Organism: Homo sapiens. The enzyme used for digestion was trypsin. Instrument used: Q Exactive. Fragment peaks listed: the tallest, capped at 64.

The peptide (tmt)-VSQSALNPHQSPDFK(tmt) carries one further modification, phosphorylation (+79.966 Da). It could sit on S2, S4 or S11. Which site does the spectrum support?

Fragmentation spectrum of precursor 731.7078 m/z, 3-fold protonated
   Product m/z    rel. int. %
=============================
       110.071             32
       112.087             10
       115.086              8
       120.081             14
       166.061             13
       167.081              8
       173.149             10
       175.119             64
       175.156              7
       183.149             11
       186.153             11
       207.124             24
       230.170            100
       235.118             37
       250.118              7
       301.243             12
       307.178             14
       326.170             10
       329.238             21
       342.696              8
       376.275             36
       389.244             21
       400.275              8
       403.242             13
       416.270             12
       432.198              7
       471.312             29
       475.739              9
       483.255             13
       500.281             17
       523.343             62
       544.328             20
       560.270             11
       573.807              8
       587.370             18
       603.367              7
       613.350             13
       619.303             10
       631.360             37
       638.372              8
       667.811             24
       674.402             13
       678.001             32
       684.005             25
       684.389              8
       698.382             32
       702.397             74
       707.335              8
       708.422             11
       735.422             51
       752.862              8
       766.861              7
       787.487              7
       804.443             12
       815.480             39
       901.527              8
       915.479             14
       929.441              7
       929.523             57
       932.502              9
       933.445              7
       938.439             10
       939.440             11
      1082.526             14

The modification is assigned to S11: (tmt)-VSQSALNPHQS(ph)PDFK(tmt). The evidence from b5 at 702.397, b6 at 815.480 and b7 at 929.523 fits S11 and not S4. Evidence: b5 at 702.397, b6 at 815.480 and b7 at 929.523. Fits S11. Does not fit S2.

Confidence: 99%
Matched peaks:
mz,ion
110.07,imm(H)
120.08,imm(F)
207.12,int. PH-CO
230.17,whole tag
235.12,int. PH
301.24,a1
329.24,b1
376.28,y1
416.27,b2
523.34,y2
544.33,b3
573.81,b9-NH3^2
603.37,a4
613.35,b4-H2O
631.36,b4
638.37,y3
674.40,a5
684.39,b5-H2O
702.40,b5
735.42,y4
787.49,a6
804.44,y5-H3PO4
815.48,b6
901.53,a7
929.52,b7
932.50,y6-H3PO4